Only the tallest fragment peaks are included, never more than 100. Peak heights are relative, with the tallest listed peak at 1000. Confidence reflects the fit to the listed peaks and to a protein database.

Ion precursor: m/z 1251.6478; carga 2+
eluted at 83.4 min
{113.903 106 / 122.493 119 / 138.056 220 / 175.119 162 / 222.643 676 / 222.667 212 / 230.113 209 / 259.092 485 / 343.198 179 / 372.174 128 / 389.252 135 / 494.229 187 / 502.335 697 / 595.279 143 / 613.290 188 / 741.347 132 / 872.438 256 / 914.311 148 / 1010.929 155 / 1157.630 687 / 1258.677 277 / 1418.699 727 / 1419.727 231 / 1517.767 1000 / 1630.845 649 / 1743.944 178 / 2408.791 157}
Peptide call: EEISATQIIVC[+57.0215]TPEKWDIITR
Confidence in the match: high
Mods: carbamidomethylation on C11 | Molecular formula: C110H180N28O36S | Monoisotopic mass: 2501.2836 Da | Mass error: -1.0 ppm | Cleavages seen: 11 of 20 | Organism: Homo sapiens | Measured neutral mass: 2501.281 Da
Peaks accounted for:
m/z 175.119: y1+
m/z 230.113: int. TQ
m/z 259.092: b2+
m/z 343.198: int. TQI
m/z 372.174: b3+
m/z 389.252: y3+
m/z 502.335: y4+
m/z 613.290: b6-H2O+
m/z 741.347: b7-H2O+
m/z 872.438: b8+
m/z 1157.630: y9+
m/z 1258.677: y10+
m/z 1418.699: y11+
m/z 1517.767: y12+
m/z 1630.845: y13+
m/z 1743.944: y14+

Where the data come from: This one is from Homo sapiens. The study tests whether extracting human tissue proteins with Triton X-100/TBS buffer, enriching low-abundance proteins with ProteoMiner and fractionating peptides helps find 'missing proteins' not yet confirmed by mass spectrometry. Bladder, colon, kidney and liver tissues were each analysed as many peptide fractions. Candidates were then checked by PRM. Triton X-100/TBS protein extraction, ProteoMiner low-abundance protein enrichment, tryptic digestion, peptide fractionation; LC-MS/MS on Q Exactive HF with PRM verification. Sample details: material: colon tissue; method: LC-MS/MS, Q Exactive HF. Protease used: trypsin. The fragmentation method was HCD.